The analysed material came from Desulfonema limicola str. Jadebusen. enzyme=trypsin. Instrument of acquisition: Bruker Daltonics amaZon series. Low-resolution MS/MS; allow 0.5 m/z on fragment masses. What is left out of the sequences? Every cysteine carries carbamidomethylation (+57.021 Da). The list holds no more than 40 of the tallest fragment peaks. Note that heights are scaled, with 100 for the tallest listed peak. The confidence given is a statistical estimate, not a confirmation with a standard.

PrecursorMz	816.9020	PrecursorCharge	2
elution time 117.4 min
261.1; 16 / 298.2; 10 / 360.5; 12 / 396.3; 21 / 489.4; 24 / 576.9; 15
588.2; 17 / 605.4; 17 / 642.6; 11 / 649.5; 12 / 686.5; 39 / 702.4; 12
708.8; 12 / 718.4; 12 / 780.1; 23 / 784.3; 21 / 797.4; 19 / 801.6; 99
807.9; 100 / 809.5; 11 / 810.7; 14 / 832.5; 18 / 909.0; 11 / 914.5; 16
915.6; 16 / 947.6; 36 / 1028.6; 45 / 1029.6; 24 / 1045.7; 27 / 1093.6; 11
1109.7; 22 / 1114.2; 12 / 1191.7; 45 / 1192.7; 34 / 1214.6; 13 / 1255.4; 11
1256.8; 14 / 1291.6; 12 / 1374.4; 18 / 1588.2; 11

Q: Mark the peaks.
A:
y2: 261.1
y3: 360.5
b6: 605.4
y5: 686.5
b7-NH3: 702.4
y6-NH3: 784.3
y6: 801.6
prec-H2O++: 807.9
b8: 832.5
y7: 914.5
b9: 947.6
y8: 1028.6
y8 13C: 1029.6
b10-NH3: 1093.6
y9: 1191.7
y9 13C: 1192.7

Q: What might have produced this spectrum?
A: LGGDVYNLDYYVNK (99%)

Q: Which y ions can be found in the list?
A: y2, y3, y5, y6, y7, y8 and y9.